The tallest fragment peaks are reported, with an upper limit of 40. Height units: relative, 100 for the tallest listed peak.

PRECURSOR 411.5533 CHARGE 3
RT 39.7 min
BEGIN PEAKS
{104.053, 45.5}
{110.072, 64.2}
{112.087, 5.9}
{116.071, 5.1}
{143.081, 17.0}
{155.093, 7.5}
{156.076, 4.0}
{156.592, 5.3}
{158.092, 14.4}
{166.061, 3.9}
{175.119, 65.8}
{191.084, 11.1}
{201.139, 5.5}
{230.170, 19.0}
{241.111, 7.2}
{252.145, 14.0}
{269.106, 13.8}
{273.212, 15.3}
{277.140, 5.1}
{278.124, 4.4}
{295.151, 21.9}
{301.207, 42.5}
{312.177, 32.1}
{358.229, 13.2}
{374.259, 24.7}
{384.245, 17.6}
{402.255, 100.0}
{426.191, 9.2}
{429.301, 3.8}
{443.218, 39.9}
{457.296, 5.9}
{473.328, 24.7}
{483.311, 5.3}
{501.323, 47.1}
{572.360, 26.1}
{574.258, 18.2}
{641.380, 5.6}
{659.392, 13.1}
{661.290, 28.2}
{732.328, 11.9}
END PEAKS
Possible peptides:
1. (+229.16)-ATVASMMHR, 99%
Mods: a TMT 6/10/11-plex tag on the N-terminus
Formula: C48[13C]4H90N15[15N]O14S2
Matched intensity: 88%
Bonds covered: 8 of 8
Peak assignments:
BEGIN PEAKS
{104.053, 45.5} Imm-M
{110.072, 64.2} Imm-H
{112.087, 5.9} Imm-R-NH3
{116.071, 5.1} unknown
{143.081, 17.0} unknown
{155.093, 7.5} unknown
{156.076, 4.0} unknown
{156.592, 5.3} y2^2+
{158.092, 14.4} y1-NH3
{166.061, 3.9} unknown
{175.119, 65.8} y1
{191.084, 11.1} unknown
{201.139, 5.5} unknown
{230.170, 19.0} tag ion
{241.111, 7.2} int MH-CO
{252.145, 14.0} unknown
{269.106, 13.8} int MH
{273.212, 15.3} a1
{277.140, 5.1} unknown
{278.124, 4.4} unknown
{295.151, 21.9} y2-NH3
{301.207, 42.5} b1
{312.177, 32.1} y2
{358.229, 13.2} unknown
{374.259, 24.7} a2
{384.245, 17.6} b2-H2O
{402.255, 100.0} b2
{426.191, 9.2} y3-NH3
{429.301, 3.8} unknown
{443.218, 39.9} y3
{457.296, 5.9} unknown
{473.328, 24.7} a3
{483.311, 5.3} b3-H2O
{501.323, 47.1} b3
{572.360, 26.1} b4
{574.258, 18.2} y4
{641.380, 5.6} b5-H2O
{659.392, 13.1} b5
{661.290, 28.2} y5
{732.328, 11.9} y6
END PEAKS

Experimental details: Sample: Oryctolagus cuniculus. The sample: strain: New Zealand White; material: left ventricular myocardium; tmt channels: daunorubicin-treated and saline control, 3 animals each. Proteolytic enzyme: trypsin. Peptides were fragmented with HCD and the spectra were recorded on Q Exactive.